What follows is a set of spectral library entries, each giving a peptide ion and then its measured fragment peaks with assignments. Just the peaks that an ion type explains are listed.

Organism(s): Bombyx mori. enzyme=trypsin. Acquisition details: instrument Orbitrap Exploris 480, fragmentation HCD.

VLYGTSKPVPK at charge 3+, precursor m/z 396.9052
```text
129.1025   36 <y_1-H2O>
130.0865   12 <y_1-NH3>
136.0760   100 <imm(Y)>
147.1130   24 <y_1>
185.1652   12 <a_2>
226.1554   3 <y_2-H2O>
244.1657   11 <y_2>
440.2892   3 <y_4>
480.2632   9 <y_9-NH3²⁺>
488.7793   4 <y_9²⁺>
813.4895   7 <y_8>
```
Est. probability: 98%

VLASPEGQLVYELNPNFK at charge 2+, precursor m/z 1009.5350
```text
159.0769   13 <int. AS>
185.1653   68 <a_2>
199.1082   12 <int. PE-CO>
212.1035   17 <int. NP>
213.1604   85 <b_2>
227.1035   27 <int. PE>
272.1601   7 <int. LAS>
284.1258   17 <int. PEG>
284.1974   33 <b_3>
294.1821   15 <y_2>
353.2182   9 <b_4-H2O>
359.1733   10 <int. PNF>
371.2308   13 <b_4>
408.2263   9 <y_3>
412.1834   29 <int. PEGQ>
488.2540   12 <y_4-NH3>
505.2788   100 <y_4>
525.2684   20 <int. PEGQL>
602.2977   10 <y_5-NH3>
619.3216   41 <y_5>
624.3383   23 <int. PEGQLV>
711.3698   9 <y_12²⁺>
732.4068   24 <y_6>
782.4090   9 <b_8>
824.4243   20 <y_14²⁺>
861.4488   25 <y_7>
895.5002   7 <b_9>
1024.5126   74 <y_8>
1123.5809   49 <y_9>
1236.6694   31 <y_10>
1364.7283   9 <y_11>
1421.7520   24 <y_12>
1550.7974   9 <y_13>
1647.8501   40 <y_14>
1805.9078   8 <y_16>
```
Est. probability: 99%

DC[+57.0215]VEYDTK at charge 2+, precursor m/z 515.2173
```text
129.1026   100 <y_1-H2O>
130.0865   18 <y_1-NH3>
133.0432   34 <imm(C(cam))>
136.0760   43 <imm(Y)>
147.1132   37 <y_1>
248.0707   37 <a_2>
248.1611   69 <y_2>
276.0656   77 <b_2>
363.1878   21 <y_3>
526.2533   31 <y_4>
637.2874   21 <y_5-H2O>
655.2890   48 <y_5>
754.3647   49 <y_6>
```
Est. probability: 90%

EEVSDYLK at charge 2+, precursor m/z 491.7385
```text
129.1025   59 <y_1-H2O>
130.0865   53 <y_1-NH3>
136.0760   100 <imm(Y)>
147.1131   73 <y_1>
231.0981   28 <a_2>
241.0825   25 <b_2-H2O>
259.0919   14 <b_2>
260.1976   27 <y_2>
302.1352   12 <int. VSD>
340.1508   8 <b_3-H2O>
366.1299   38 <int. SDY>
423.2609   21 <y_3>
479.2124   7 <int. SDYL>
538.2876   17 <y_4>
625.3207   90 <y_5>
724.3916   33 <y_6>
```
Est. probability: 99%